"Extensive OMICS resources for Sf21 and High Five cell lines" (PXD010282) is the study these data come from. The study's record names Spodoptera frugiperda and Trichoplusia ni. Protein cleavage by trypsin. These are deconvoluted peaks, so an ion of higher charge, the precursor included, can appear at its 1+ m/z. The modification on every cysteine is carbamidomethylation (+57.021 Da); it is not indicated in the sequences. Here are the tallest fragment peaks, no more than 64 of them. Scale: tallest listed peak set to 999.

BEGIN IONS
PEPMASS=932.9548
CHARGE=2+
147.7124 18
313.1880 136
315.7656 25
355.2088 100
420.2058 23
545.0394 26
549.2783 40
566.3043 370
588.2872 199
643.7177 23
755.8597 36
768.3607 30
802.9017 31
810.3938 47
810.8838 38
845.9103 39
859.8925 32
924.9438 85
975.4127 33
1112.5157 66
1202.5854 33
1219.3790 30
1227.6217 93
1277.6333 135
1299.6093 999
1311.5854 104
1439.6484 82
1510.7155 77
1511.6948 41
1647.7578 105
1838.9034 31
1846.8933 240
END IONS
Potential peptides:
* LAQLQAQHGGTGDPNHAK plus a sodium ion in place of a proton (+21.982 Da), site not determined (low)
Labelled peaks: 1299.6093 b13 | 566.3043 y5 | 313.1880 b3 | 1647.7578 b16 | 1311.5854 y13 | 355.2088 y3 | 1439.6484 y14 | 1510.7155 b15 | 549.2783 y5-17 | 755.8597 b15(2+) | 975.4127 y10 | 859.8925 b17(2+) | 768.3607 y15-17(2+)